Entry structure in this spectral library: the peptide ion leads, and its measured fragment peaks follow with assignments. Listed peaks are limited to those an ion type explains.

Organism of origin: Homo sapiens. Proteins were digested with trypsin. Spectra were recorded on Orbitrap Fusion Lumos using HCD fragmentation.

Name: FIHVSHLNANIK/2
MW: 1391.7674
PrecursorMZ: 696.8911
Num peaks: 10
110.071 31 imm H
147.112 23 y1+
233.165 24 a2+
398.217 76 b3+
510.274 28 b9++
566.813 100 y10++
809.461 26 y7+
896.489 99 y8+
995.564 41 y9+
1132.619 31 y10+
Estimated probability: 0.99

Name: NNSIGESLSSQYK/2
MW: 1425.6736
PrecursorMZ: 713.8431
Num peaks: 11
129.102 22 y1-H2O+
147.112 13 y1+
229.092 51 b2+
298.115 30 b3-H2O+
316.124 24 b3+
612.295 23 y5+
812.417 19 y7+
941.457 22 y8+
998.478 100 y9+
1111.560 27 y10+
1198.594 17 y11+
Estimated probability: 0.99

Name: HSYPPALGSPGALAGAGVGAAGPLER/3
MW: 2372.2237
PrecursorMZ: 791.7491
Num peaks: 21
226.118 26 internal PGA
388.160 14 b3+
514.298 19 y4+
532.761 12 b11++
571.319 59 y5+
642.357 43 y6+
653.304 13 b6+
688.851 11 b15++
713.394 17 y7+
752.879 12 b17++
766.386 22 b7+
770.415 100 y8+
869.482 17 y9+
892.432 25 b9-H2O+
910.441 42 b9+
926.504 65 y10+
997.540 15 y11+
1054.563 49 y12+
1125.598 24 y13+
1135.552 27 b12+
1248.636 11 b13+
Estimated probability: 0.99